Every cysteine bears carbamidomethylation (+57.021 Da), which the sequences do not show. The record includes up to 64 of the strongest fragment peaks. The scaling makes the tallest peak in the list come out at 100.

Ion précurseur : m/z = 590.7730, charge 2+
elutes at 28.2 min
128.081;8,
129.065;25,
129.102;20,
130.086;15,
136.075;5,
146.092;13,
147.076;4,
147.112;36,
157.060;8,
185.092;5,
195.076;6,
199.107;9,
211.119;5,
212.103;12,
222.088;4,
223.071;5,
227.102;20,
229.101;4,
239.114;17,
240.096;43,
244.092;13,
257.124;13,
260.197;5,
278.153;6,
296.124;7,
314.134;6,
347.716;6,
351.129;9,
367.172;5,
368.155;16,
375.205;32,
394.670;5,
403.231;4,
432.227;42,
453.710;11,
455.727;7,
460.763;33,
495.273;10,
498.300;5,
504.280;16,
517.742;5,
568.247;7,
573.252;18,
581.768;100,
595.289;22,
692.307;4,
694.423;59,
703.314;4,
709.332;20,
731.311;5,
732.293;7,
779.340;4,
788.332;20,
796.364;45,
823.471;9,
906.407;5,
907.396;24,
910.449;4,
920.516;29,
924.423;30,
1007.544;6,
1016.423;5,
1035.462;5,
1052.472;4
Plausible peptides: {"QQQSNYGPMK": "confident"}
Modified residues: none
Formula: C49H77N15O17S
Monoisotopic mass: 1179.5343 Da
Precursor error: -2.4 ppm
Backbone bonds with an ion: 9 of 9
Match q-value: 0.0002
Neutral mass: 1179.531 Da
Annotated peaks: 147.112 = y1; 278.153 = y2; 375.205 = y3; 432.227 = y4; 595.289 = y5; 709.332 = y6; 796.364 = y7; 924.423 = y8; 1052.472 = y9; 257.124 = b2; 129.102 = y1-H2O; 130.086 = y1-NH3; 692.307 = y6-NH3; 779.340 = y7-NH3; 906.407 = y8-H2O; 907.396 = y8-NH3; 453.710 = y8-H2O(2+); 1035.462 = y9-NH3; 517.742 = y9-H2O(2+); 239.114 = b2-H2O; 240.096 = b2-NH3; 367.172 = b3-H2O; 368.155 = b3-NH3; 568.247 = b5-H2O; 731.311 = b6-H2O; 732.293 = b6-NH3; 788.332 = b7-H2O; 1016.423 = b9-H2O; 581.768 = prec-H2O(2+); 229.101 = PM internal; 136.075 = Imm-Y

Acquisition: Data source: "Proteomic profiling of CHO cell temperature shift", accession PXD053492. The sample was obtained from Cricetulus griseus. Sample conditions: strain: CHO-K1 (monoclonal antibody producing); material: cells; medium: SFM-II; treatment: 37 °C (no shift). Cleavage enzyme: trypsin. MS/MS on Orbitrap Eclipse, fragmentation by HCD.